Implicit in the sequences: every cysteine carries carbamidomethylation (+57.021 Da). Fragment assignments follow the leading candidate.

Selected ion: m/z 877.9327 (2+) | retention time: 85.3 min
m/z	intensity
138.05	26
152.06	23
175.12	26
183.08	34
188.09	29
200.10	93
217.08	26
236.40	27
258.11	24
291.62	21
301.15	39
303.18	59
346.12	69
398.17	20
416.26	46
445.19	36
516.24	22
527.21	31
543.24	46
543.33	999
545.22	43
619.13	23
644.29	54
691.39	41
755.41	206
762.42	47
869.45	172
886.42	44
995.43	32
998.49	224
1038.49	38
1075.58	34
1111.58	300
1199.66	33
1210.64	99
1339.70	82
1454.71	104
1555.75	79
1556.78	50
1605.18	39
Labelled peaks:
183.08	b2-NH3
200.10	b2
217.08	int TD
301.15	b3
346.12	int TDE
398.17	b4-H2O
445.19	int TDEV
527.21	b5-H2O
543.33	y5
545.22	b5
644.29	b6
755.41	y7
869.45	y8
886.42	b8
998.49	y9
1111.58	y10
1210.64	y11
1339.70	y12
1454.71	y13
1555.75	y14
Call: AQTDEVLENPDPRGTL [99%]
Bond coverage: 9 of 15; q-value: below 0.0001

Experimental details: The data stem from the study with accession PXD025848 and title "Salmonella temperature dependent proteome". This sample is of Salmonella enterica subsp. enterica serovar Typhimurium str. 14028S origin. Recorded for this sample: strain: 14028s (NCTC 12023); genotype: wild type; material: whole cell lysate; treatment: growth temperature 20 °C; medium: LB medium. Digest: trypsin. The instrument used was Q Exactive.